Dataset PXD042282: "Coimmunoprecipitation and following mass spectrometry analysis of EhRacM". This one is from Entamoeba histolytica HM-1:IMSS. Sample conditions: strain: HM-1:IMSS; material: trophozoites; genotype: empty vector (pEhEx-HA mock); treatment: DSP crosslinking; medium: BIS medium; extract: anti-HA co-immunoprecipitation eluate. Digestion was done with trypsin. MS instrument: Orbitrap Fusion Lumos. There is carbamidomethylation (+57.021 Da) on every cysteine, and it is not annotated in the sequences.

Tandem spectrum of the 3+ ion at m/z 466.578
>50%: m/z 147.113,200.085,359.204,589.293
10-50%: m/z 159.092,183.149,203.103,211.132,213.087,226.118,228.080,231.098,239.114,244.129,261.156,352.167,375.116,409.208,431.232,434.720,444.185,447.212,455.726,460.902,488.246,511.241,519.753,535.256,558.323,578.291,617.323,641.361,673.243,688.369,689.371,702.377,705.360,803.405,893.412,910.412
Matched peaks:
| m/z | ion |
|---|---|
| 147.113 | y1 |
| 261.156 | y2 |
| 617.323 | y5 |
| 803.405 | y6 |
| 535.256 | y8^2+ |
| 455.726 | b7^2+ |
| 519.753 | b8^2+ |
| 244.129 | y2-NH3 |
| 578.291 | b5-NH3 |
| 893.412 | b7-NH3 |
| 447.212 | b7-NH3^2+ |
| 511.241 | b8-NH3^2+ |
| 460.902 | p-NH3^3+ |
| 444.185 | internal WEQ |
| 159.092 | W immonium |
Proposed peptides:
1. KVTHEWEQVNK - 99%
Theoretical neutral mass: 1396.7099 Da
Explained intensity: 33%
Bond coverage: 7 of 10
Observed mass: 1396.712 Da
Likely also present: ETITEPSR [z=2] - b2 231.098, y3 359.204, y4 488.246, y5 589.293, y6 702.377